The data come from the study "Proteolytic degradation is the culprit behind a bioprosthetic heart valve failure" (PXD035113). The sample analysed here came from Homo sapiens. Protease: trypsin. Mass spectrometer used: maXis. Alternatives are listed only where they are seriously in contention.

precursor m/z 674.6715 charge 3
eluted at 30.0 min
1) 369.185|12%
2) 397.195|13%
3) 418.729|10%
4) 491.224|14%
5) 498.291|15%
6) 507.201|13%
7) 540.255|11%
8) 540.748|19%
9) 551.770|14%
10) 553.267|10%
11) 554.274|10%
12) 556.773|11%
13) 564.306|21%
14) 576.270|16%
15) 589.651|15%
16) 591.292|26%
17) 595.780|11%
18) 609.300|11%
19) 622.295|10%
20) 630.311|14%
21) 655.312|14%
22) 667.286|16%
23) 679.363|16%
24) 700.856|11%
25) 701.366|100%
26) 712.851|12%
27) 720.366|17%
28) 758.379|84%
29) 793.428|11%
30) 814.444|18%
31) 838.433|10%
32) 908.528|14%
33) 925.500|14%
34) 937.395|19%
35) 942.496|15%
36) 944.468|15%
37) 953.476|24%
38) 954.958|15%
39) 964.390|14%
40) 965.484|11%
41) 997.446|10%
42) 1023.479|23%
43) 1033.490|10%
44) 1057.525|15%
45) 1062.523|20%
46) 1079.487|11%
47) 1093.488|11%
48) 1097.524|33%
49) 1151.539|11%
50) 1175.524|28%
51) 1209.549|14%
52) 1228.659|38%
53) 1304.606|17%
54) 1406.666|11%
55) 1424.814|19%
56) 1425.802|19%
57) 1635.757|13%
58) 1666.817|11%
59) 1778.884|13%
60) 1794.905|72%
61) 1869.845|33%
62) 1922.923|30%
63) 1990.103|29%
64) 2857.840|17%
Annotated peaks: {"701.366": "y5", "814.444": "y6 +I", "942.496": "y7 +Q", "1057.525": "y8 +D", "700.856": "y11(2+) +LTE", "622.295": "b5", "965.484": "b8 +LTE", "540.748": "b9(2+) +D", "925.500": "y7-NH3", "595.780": "b10-H2O(2+)", "1304.606": "b11-NH3"}
Best hit: (cam)-VQEAHLTEDQIFYFPK
P(correct): 35%
Precursor neutral mass: 2020.993 Da